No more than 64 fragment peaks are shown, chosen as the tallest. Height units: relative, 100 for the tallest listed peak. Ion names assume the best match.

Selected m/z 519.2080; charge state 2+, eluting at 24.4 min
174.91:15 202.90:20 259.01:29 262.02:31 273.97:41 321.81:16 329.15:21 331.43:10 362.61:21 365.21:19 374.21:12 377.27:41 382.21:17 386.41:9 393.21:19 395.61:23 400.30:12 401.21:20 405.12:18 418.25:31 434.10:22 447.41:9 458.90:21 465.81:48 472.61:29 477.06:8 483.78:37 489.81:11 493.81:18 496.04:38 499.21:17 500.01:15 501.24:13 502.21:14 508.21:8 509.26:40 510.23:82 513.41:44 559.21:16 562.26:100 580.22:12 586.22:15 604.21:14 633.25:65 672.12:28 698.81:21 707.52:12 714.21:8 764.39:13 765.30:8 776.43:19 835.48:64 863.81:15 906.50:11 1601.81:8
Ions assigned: 262.02 -> y2; 377.27 -> y3; 434.10 -> y4; 562.26 -> y5; 633.25 -> y6; 764.39 -> y7; 835.48 -> y8; 418.25 -> y8(2+); 906.50 -> y9; 202.90 -> b2; 273.97 -> b3; 405.12 -> b4; 604.21 -> b6; 776.43 -> b8; 586.22 -> b6-H2O; 174.91 -> a2; 510.23 -> parent-H2O(2+)
Likeliest peptide: MAAMAQGDDK, high, 99%
PTMs: none
Taxon: Desulfonema magnum

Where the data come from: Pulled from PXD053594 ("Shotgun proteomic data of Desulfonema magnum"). Source organism: Desulfonema magnum str. Montpellier. Experimental condition: material: cells; medium: propionate; extract: whole-cell lysate, in-solution tryptic digest (shotgun). Proteins were subjected to digestion with trypsin. The instrument in this experiment was Bruker Daltonics amaZon series. MS2 resolution: low (0.5 m/z tolerance).